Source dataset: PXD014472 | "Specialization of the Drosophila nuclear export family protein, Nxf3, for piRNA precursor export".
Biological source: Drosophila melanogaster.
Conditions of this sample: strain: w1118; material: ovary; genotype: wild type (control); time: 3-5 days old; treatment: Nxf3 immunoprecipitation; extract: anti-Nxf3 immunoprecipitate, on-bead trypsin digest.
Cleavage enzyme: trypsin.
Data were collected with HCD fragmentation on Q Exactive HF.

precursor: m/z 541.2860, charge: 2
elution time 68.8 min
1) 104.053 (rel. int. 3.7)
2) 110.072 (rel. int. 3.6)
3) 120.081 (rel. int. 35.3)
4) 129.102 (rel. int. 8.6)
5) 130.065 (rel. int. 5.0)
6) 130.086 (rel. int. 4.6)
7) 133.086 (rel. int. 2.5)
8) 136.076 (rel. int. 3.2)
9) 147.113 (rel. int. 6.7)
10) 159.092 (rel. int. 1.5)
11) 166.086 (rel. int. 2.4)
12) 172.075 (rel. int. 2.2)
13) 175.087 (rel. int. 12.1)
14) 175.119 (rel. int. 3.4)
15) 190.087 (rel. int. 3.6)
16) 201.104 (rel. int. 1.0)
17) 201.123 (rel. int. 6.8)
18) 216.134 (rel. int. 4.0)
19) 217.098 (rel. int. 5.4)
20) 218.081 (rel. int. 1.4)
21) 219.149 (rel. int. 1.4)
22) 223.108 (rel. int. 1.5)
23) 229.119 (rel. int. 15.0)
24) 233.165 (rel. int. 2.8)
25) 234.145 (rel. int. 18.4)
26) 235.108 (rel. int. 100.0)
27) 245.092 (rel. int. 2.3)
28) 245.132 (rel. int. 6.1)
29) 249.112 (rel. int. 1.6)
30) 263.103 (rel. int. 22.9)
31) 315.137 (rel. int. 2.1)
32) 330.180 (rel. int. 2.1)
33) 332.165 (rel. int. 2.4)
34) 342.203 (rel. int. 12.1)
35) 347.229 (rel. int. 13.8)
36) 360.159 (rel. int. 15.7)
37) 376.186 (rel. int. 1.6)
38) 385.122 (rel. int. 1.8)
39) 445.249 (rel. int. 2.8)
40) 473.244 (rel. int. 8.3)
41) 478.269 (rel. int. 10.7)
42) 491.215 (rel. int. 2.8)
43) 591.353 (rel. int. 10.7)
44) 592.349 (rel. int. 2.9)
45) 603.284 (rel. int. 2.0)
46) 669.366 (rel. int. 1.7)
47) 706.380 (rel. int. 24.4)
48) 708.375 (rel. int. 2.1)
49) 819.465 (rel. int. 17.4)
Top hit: DFIDIMLSK
Confidence: almost certain, 99%
PTMs: none | Theoretical neutral mass: 1080.5525 Da | Cleavages seen: 7 of 8
Fragment assignments: 147.113 = y1 +K | 234.145 = y2 +S | 347.229 = y3 +L | 478.269 = y4 +M | 591.353 = y5 +I | 706.380 = y6 +D | 819.465 = y7 +I | 263.103 = b2 +DF | 376.186 = b3 +I | 491.215 = b4 +D | 129.102 = y1-H2O | 130.086 = y1-NH3 | 216.134 = y2-H2O | 245.092 = b2-H2O | 235.108 = a2 | 201.123 = int. LS | 229.119 = int. ID | 245.132 = int. IM | 332.165 = int. MLS | 342.203 = int. IDI | 360.159 = int. DIM | 445.249 = int. IMLS | 473.244 = int. IDIM | 104.053 = Imm-M | 120.081 = Imm-F